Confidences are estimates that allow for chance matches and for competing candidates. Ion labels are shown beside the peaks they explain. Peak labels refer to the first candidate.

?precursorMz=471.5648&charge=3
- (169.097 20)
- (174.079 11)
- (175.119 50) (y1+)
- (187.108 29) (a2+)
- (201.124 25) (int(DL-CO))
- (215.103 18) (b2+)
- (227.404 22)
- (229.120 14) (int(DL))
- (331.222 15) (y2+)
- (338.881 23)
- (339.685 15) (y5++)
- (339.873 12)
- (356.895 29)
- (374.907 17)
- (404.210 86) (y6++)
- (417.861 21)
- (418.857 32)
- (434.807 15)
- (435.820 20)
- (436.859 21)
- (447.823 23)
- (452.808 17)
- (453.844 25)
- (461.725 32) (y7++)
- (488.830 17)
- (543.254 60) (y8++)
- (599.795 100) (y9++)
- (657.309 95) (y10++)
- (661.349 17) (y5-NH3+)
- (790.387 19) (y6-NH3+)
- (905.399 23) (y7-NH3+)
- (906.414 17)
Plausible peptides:
1. VDLYDEAFERR (0.99)
Modified residues: none; Precursor mass error: -0.4 ppm; Bond coverage: 8 of 10; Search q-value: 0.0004; Protein match: Exonuclease (SPD_0879, A0A0H2ZM96); Position in protein: 113-123; Species: Streptococcus pneumoniae

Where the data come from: Biological source: Streptococcus pneumoniae D39. Conditions of this sample: strain: D39; material: cell lysate; medium: C+Y medium; time: exponential phase (OD600 0.2); extract: GFP-Trap pull-down. Enzyme: trypsin. Note that the instrument was Orbitrap Exploris 480.